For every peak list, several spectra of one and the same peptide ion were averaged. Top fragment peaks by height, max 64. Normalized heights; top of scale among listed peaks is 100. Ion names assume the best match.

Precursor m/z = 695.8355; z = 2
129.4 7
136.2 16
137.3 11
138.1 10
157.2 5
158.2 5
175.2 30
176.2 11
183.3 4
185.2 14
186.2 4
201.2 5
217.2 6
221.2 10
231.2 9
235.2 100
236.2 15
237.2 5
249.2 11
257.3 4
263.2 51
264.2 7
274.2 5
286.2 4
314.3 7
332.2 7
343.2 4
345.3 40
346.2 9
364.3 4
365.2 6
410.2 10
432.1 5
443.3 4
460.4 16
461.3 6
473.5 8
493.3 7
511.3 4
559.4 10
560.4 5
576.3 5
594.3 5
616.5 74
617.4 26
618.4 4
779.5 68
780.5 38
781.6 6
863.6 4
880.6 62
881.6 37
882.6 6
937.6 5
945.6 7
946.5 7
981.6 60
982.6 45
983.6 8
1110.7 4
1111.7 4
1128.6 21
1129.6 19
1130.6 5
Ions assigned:
- y1, 175.2
- y2, 274.2
- y3, 345.3
- y4, 460.4
- y5, 559.4
- y6, 616.5
- y7, 779.5
- y8, 880.6
- y9, 981.6
- y10, 1128.6
- b2, 263.2
- b3, 410.2
- b4, 511.3
- y1-H2O, 157.2
- y2-NH3, 257.3
- y4-NH3, 443.3
- y8-NH3, 863.6
- y10-H2O, 1110.7
- y10-NH3, 1111.7
- b4-H2O, 493.3
- b5-H2O, 594.3
- a2, 235.2
- immonium Y, 136.2
- y4 iso1, 461.3
- y5 iso1, 560.4
- y6 iso1, 617.4
- y7 iso1, 780.5
- y8 iso1, 881.6
- y9 iso1, 982.6
- y10 iso1, 1129.6
Possible sequences:
1. DFFTTYGVDAVR (99%)
Modified residues: none
Molecular formula: C64H91N15O20
Calculated monoisotopic mass: 1389.6565 Da
Matched intensity: 76%
Cleavages seen: 10 of 11

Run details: The sample originates from Zea mays. Fragmentation | HCD. Expect fragment mass errors of up to 0.5 m/z.